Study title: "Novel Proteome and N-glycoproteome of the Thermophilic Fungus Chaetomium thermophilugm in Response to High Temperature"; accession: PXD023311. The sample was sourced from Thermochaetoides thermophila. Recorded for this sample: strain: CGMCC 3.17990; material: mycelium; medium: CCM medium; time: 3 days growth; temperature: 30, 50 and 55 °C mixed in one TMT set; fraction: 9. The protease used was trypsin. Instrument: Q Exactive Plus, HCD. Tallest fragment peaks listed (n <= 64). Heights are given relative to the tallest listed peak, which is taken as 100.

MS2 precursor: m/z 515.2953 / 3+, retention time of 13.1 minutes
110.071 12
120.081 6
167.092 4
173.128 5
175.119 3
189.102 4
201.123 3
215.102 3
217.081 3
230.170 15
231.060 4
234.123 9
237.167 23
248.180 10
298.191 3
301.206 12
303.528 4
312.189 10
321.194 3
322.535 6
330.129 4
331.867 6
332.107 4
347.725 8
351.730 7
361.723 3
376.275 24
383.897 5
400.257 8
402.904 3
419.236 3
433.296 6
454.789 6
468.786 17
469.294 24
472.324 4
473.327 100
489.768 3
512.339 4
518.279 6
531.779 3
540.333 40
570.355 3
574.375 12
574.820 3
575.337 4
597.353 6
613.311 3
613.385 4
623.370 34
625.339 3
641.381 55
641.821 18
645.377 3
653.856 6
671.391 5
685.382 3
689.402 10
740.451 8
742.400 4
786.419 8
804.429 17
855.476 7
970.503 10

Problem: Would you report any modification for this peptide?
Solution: The answer is yes: a TMT 6/10/11-plex tag on the N-terminus and a TMT 6/10/11-plex tag on K11.

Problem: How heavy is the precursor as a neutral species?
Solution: 1542.864 Da = 3 × (m/z − 1.00728).

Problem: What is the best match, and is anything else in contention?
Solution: (tmt)-APAATVDDTPK(tmt) (prob. 0.99)

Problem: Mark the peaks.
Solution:
int. TV-28: 173.128
int. TV: 201.123
int. VD: 215.102
int. DT: 217.081
tag ion: 230.170
int. DD: 231.060
y_2(2+): 237.167
b_1: 301.206
int. VDD: 330.129
int. DDT: 332.107
y_1: 376.275
b_3: 469.294
y_2: 473.327
a_4: 512.339
b_4: 540.333
y_3: 574.375
a_5: 613.385
b_5-18: 623.370
b_5: 641.381
y_4-18: 671.391
y_4: 689.402
b_6: 740.451
y_5-18: 786.419
y_5: 804.429
b_7: 855.476
b_8: 970.503

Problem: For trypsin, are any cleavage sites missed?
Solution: No missed cleavages.

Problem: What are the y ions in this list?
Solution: y1, y2, y3, y4 and y5.